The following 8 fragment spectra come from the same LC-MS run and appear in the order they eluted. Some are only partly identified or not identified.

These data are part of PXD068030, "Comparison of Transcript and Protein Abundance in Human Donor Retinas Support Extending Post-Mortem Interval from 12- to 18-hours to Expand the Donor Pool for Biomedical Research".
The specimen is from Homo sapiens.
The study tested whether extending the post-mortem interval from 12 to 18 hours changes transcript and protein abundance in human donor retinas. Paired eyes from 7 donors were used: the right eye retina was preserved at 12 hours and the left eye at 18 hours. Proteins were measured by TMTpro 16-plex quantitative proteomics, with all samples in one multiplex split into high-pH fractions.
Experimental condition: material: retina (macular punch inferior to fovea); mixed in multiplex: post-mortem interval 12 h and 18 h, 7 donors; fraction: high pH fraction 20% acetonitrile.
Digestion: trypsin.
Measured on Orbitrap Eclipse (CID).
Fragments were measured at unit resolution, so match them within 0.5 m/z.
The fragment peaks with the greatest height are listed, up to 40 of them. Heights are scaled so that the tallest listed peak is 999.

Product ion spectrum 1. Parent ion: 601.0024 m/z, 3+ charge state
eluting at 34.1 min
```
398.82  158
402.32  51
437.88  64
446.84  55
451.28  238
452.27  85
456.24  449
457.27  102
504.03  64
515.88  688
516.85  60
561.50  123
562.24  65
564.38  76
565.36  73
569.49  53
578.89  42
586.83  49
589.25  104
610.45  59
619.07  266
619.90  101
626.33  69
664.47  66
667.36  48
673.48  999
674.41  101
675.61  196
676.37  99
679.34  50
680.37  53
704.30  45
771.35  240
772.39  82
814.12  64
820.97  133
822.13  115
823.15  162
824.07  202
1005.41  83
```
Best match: (+304.21)-VGENVSDVAPTRPR (90%)
Chemical formula: C70[13C]7H130N22[15N]2O25; Calculated mass: 1799.9815 Da; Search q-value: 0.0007; Protein: Gamma-tubulin complex component 6 (TUBGCP6, Q96RT7); Organism: Homo sapiens
Peaks accounted for: 626.33 is y5+ | 398.82 is y7++ | 456.24 is y8++ | 704.30 is b4+ | 1005.41 is b7+ | 814.12 is b13++ | 679.34 is y6-H2O+ | 680.37 is y6-NH3+ | 562.24 is a3+

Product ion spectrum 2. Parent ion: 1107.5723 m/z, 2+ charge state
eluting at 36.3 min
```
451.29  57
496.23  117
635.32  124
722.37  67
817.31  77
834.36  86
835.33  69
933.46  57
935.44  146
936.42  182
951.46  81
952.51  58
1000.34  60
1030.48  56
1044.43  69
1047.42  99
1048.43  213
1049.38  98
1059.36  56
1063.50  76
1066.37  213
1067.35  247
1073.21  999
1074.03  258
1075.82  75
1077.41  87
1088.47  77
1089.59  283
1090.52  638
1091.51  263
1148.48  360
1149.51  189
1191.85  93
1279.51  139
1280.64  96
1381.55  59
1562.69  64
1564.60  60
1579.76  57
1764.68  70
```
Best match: (+304.21)-NTDQATMPDNTAAQK(+304.21) (99%)
Chemical formula: C79[13C]14H154N22[15N]4O33S; Calculated mass: 2213.1243 Da; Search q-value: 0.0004; Protein: Myosin-14 (MYH14, Q7Z406); Residues: 385-399; Organism: Homo sapiens
Peaks accounted for: 451.29 is y1+ | 936.42 is y6+ | 1148.48 is y8+ | 1279.51 is y9+ | 1579.76 is y12+ | 635.32 is b3+ | 834.36 is b5+ | 935.44 is b6+ | 1066.37 is b7+ | 1564.60 is b12+ | 1562.69 is y12-NH3+ | 817.31 is b5-NH3+ | 1048.43 is b7-H2O+ | 1149.51 is y8+ 13C | 1280.64 is y9+ 13C

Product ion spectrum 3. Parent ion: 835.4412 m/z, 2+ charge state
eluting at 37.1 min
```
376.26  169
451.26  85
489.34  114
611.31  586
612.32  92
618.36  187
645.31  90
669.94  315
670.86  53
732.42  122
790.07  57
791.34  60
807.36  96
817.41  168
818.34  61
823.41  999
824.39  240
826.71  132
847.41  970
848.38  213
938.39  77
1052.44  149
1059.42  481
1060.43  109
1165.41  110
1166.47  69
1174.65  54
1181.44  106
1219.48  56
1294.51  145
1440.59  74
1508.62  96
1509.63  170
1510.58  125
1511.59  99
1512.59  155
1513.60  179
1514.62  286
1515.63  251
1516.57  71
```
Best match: (+304.21)-ALENDPDC(+57.02)K(+304.21) (99%)
Chemical formula: C58[13C]14H118N14[15N]4O24S; Calculated mass: 1668.8638 Da; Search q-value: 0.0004; Protein: Plastin-1 (PLS1, Q14651); Residues: 135-143; Organism: Homo sapiens
Peaks accounted for: 451.26 is y1+ | 611.31 is y2+ | 823.41 is y4+ | 938.39 is y5+ | 1052.44 is y6+ | 1181.44 is y7+ | 1294.51 is y8+ | 376.26 is b1+ | 489.34 is b2+ | 618.36 is b3+ | 732.42 is b4+ | 847.41 is b5+ | 1059.42 is b7+ | 1219.48 is b8+ | 826.71 is p-H2O++ | 612.32 is y2+ 13C | 824.39 is y4+ 13C | 848.38 is b5+ 13C | 1060.43 is b7+ 13C

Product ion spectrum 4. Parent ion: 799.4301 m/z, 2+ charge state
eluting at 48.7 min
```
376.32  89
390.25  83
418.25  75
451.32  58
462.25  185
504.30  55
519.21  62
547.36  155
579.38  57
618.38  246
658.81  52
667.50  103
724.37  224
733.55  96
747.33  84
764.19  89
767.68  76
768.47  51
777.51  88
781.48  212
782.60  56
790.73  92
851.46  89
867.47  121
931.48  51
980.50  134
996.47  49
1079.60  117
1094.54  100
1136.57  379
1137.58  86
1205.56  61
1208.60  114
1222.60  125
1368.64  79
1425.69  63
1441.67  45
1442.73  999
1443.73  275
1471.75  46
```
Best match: (+304.21)-AQYEALVETNR (99%)
Chemical formula: C63[13C]7H113N17[15N]2O23; Calculated mass: 1596.8432 Da; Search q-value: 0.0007
Peaks accounted for: 390.25 is y3+ | 519.21 is y4+ | 618.38 is y5+ | 931.48 is y8+ | 1094.54 is y9+ | 1222.60 is y10+ | 376.32 is b1+ | 504.30 is b2+ | 667.50 is b3+ | 867.47 is b5+ | 980.50 is b6+ | 1079.60 is b7+ | 1208.60 is b8+ | 1205.56 is y10-NH3+ | 790.73 is p-H2O++

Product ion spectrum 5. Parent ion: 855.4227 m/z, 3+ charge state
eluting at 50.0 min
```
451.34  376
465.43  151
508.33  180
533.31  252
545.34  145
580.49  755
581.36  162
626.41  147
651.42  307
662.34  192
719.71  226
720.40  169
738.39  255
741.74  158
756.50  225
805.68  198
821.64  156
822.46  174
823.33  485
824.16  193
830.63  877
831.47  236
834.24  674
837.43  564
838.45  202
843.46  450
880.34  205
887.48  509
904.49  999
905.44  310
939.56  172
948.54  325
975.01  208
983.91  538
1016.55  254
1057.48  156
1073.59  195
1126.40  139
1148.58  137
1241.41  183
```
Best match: (+304.21)-VEEGGGAPFC(+57.02)SADGSTSAEK(+304.21) (99%)
Chemical formula: C95[13C]14H172N24[15N]4O40S; Calculated mass: 2563.2357 Da; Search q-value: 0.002; Protein: Junctional cadherin 5-associated protein (JCAD, Q9P266); Residues: 937-956; Organism: Homo sapiens
Peaks accounted for: 451.34 is y1+ | 580.49 is y2+ | 651.42 is y3+ | 738.39 is y4+ | 830.63 is y13++ | 1016.55 is y18++ | 533.31 is b2+ | 662.34 is b3+ | 904.49 is b7+ | 1148.58 is b9+ | 1057.48 is b19++ | 720.40 is y4-H2O+ | 948.54 is b17-H2O++ | 983.91 is b18-H2O++ | 581.36 is y2+ 13C | 905.44 is b7+ 13C

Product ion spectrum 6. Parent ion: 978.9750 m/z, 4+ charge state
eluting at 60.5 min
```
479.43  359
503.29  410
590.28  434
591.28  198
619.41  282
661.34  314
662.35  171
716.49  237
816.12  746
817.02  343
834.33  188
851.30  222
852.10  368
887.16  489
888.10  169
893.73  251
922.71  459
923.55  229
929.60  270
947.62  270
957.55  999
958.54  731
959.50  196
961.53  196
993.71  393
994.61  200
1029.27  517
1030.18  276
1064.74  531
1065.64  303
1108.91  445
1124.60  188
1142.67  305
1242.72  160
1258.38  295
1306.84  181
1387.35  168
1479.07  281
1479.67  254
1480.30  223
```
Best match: (+304.21)-ASQYYQEQEQAAAAAAAASTQAQQGQPAQASPSSGR (60%)
Peaks accounted for: 503.29 is y5+ | 590.28 is y6+ | 661.34 is y7+ | 957.55 is y10+ | 479.43 is y10++ | 1142.67 is y12+ | 893.73 is y18++ | 716.49 is b9++ | 1064.74 is b18++ | 1258.38 is b22++ | 1479.07 is b26++ | 1124.60 is y12-H2O+ | 662.35 is y7+ 13C | 958.54 is y10+ 13C

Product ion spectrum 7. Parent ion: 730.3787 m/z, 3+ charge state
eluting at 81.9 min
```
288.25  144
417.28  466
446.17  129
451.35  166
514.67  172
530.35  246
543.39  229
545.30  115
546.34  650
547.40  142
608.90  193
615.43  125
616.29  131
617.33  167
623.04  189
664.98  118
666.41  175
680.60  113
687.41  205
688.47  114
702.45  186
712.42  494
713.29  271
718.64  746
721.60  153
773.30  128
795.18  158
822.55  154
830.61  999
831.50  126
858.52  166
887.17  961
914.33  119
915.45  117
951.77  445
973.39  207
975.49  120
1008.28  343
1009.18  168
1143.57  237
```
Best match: (+304.21)-AAVPSGASTGIY(+79.97)EALELR (90%)
Chemical formula: C87[13C]7H155N22[15N]2O33P; Calculated mass: 2188.1102 Da; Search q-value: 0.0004
Peaks accounted for: 288.25 is y2+ | 417.28 is y3+ | 530.35 is y4+ | 973.39 is y7+ | 1143.57 is y9+ | 623.04 is y10++ | 666.41 is y11++ | 822.55 is y15++ | 546.34 is b3+ | 858.52 is b7+ | 608.90 is b11++ | 795.18 is b13++ | 830.61 is b14++ | 887.17 is b15++ | 951.77 is b16++ | 1008.28 is b17++ | 543.39 is b10-H2O++ | 615.43 is a4+ | 712.42 is b5-H2O+ or y6-H2O+ | 721.60 is b12-H2O++ or y13-H2O++ | 547.40 is b3+ 13C

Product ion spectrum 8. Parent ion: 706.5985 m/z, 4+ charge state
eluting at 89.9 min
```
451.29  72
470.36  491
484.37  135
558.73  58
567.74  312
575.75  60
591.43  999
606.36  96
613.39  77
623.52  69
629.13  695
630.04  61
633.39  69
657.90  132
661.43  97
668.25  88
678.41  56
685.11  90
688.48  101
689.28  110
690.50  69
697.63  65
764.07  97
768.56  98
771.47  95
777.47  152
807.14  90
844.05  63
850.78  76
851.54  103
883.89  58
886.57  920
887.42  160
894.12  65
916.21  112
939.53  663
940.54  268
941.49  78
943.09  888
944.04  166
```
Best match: (+304.21)-RGSSGS(+79.97)VDET(+79.97)LFALPAASEPVIR (15%) / (+304.21)-RGSS(+79.97)GSVDET(+79.97)LFALPAASEPVIR (15%) / (+304.21)-RGS(+79.97)SGSVDET(+79.97)LFALPAASEPVIR (15%) / (+304.21)-RGS(+79.97)SGS(+79.97)VDETLFALPAASEPVIR (15%)
Peaks accounted for (first sequence): 484.37 is y4+ | 613.39 is y5+ | 771.47 is y7+ | 939.53 is y9+ | 470.36 is y9++ | 777.47 is b11++ | 886.57 is b13++ | 943.09 is b14++ | 768.56 is b11-H2O++ | 894.12 is b14-H3PO4++ | 940.54 is y9+ 13C